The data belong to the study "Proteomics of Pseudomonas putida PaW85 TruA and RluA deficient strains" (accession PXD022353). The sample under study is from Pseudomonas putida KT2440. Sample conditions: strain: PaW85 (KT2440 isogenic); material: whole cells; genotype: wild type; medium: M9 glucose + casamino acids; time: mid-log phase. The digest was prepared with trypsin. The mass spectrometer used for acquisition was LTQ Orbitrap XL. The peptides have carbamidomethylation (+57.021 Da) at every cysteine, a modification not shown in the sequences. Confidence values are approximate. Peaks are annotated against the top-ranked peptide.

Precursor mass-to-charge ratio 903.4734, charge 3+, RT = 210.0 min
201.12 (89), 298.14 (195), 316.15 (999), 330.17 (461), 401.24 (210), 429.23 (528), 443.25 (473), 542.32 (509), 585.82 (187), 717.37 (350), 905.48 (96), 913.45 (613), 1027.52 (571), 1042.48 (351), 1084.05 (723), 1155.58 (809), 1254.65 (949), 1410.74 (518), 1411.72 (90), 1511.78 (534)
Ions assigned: b2 201.12, b3-H2O 298.14, b3 316.15, internal TDL 330.17, a4 401.24, b4 429.23, internal TDLL 443.25, b5 542.32, y17++ 905.48, y8 913.45, y19++ 1027.52, y9 1042.48, y20++ 1084.05, y10 1155.58, y11 1254.65, y13 1410.74, y14 1511.78
Suggested sequence: VTDLLIEDGQLTGVVLESGEQLHSR, 0.99
Formula: C116H194N32O42; Precursor mass error: -1.6 ppm; Matched intensity: 93%; Backbone bonds with an ion: 12 of 24; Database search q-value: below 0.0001; Protein: FAD-dependent protein C-terminal domain-containing protein (PP_1134, Q88NS1); Position in protein: 233-257; Protein's organism: Pseudomonas putida